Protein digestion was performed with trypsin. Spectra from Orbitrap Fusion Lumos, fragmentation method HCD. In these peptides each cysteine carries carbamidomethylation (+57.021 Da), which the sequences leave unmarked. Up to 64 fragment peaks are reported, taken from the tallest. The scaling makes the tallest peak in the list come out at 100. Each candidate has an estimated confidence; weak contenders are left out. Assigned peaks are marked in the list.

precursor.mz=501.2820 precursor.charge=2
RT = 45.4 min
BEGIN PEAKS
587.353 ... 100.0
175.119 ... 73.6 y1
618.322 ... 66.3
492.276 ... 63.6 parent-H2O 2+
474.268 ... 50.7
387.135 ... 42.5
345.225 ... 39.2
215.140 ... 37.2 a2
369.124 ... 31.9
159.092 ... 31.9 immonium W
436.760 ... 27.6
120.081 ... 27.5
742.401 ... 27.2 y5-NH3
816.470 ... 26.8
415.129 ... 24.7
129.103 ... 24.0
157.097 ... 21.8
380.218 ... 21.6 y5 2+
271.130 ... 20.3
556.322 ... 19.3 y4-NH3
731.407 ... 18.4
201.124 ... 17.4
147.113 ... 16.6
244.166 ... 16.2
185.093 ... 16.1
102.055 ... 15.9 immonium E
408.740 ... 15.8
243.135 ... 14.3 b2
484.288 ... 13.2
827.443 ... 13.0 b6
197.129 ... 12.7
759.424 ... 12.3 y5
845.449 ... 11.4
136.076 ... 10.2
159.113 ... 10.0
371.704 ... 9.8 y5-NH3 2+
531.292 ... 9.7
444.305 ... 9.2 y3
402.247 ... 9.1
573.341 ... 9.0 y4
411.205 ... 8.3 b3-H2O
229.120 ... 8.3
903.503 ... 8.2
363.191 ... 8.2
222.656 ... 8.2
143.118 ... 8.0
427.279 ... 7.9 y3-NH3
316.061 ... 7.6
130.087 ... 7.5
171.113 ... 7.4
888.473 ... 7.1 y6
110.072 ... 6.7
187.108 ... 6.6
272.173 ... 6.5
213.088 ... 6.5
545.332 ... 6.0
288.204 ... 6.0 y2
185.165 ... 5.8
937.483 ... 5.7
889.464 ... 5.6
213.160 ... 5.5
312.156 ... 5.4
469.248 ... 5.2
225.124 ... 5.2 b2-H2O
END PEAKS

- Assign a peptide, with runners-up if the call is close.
  LEWERIR
Confidence: very high

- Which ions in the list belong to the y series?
  y1, y2, y3, y4, y5 and y6.

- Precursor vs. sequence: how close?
  The calculated m/z is 501.2800, so the error is +4.0 ppm.